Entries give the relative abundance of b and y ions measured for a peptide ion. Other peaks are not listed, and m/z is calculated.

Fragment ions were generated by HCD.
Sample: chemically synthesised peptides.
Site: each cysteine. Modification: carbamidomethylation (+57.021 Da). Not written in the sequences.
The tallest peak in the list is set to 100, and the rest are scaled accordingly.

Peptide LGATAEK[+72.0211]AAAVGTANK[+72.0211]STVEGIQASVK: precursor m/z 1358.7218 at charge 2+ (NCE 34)
-----
147.1128 (16) <y1+>
171.1128 (42) <b2+>
343.1976 (60) <b4+>
414.2347 (24) <b5+>
743.3934 (5) <b7+>
814.4305 (15) <b8+>
843.4388 (7) <b17++>
885.4677 (42) <b9+>
930.5255 (7) <y9+>
943.4969 (8) <b19++>
956.5048 (41) <b10+>
987.5287 (14) <y20++>
1087.5868 (13) <y21++>
1187.6266 (14) <y23++>
1213.6423 (14) <b13+>
1273.6691 (5) <y25++>
1760.9388 (100) <y17+>
1831.9760 (34) <y18+>
-----

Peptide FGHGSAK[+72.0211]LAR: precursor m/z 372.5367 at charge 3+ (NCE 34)
-----
175.1190 (100) <y1+>
180.1237 (1) <y3++>
246.1561 (43) <y2+>
280.1818 (2) <y4++>
342.1561 (13) <b3+>
359.2401 (57) <y3+>
399.1775 (4) <b4+>
456.2565 (5) <y8++>
486.2096 (7) <b5+>
557.2466 (8) <b6+>
559.3562 (10) <y4+>
717.4254 (1) <y6+>
757.3628 (2) <b7+>
774.4468 (7) <y7+>
-----

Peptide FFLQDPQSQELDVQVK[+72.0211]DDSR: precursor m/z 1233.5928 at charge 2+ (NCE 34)
-----
175.1190 (30) <y1+>
262.1510 (85) <y2+>
295.1441 (100) <b2+>
377.1779 (34) <y3+>
408.2282 (17) <b3+>
492.2049 (30) <y4+>
692.3210 (68) <y5+>
791.3893 (33) <y6+>
908.4396 (12) <y15++>
919.4479 (40) <y7+>
1018.5164 (62) <y8+>
1133.5433 (46) <y9+>
1246.6273 (34) <y10+>
1375.6699 (32) <y11+>
1503.7285 (11) <y12+>
1590.7606 (45) <y13+>
1815.8719 (55) <y15+>
1930.8988 (12) <y16+>
-----

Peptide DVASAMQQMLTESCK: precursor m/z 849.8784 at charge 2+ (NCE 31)
-----
147.1128 (92) <y1+>
215.1026 (100) <b2+>
286.1397 (42) <b3+>
307.1435 (20) <y2+>
373.1718 (31) <b4+>
394.1755 (43) <y3+>
444.2089 (37) <b5+>
523.2181 (22) <y4+>
575.2494 (4) <b6+>
624.2657 (43) <y5+>
737.3498 (32) <y6+>
868.3903 (36) <y7+>
996.4489 (33) <y8+>
1124.5074 (17) <y9+>
1255.5480 (23) <y10+>
1305.5813 (2) <b12+>
1326.5851 (20) <y11+>
1413.6171 (3) <y12+>
1484.6542 (1) <y13+>
-----

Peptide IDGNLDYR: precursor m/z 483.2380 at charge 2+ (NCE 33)
-----
175.1190 (15) <y1+>
229.1183 (17) <b2+>
286.1397 (3) <b3+>
338.1823 (100) <y2+>
400.1827 (4) <b4+>
453.2092 (13) <y3+>
513.2667 (1) <b5+>
566.2933 (10) <y4+>
680.3362 (7) <y5+>
737.3577 (79) <y6+>
791.3570 (1) <b7+>
852.3846 (96) <y7+>
-----

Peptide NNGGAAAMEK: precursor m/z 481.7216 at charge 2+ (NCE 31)
-----
147.1128 (100) <y1+>
229.0931 (18) <b2+>
276.1554 (40) <y2+>
407.1959 (26) <y3+>
424.7002 (6) <y9++>
478.2330 (15) <y4+>
485.2103 (1) <b6+>
549.2701 (34) <y5+>
620.3073 (15) <y6+>
677.3287 (12) <y7+>
734.3502 (69) <y8+>
816.3305 (2) <b9+>
848.3931 (6) <y9+>
-----

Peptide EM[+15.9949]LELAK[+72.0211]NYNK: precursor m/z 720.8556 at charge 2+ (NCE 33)
-----
147.1128 (33) <y1+>
261.1557 (29) <y2+>
277.0853 (58) <b2+>
390.1693 (20) <b3+>
424.2191 (27) <y3+>
519.2119 (6) <b4+>
538.2620 (58) <y4+>
703.3331 (14) <b6+>
738.3781 (60) <y5+>
809.4152 (100) <y6+>
922.4993 (91) <y7+>
1051.5419 (56) <y8+>
1164.6259 (58) <y9+>
-----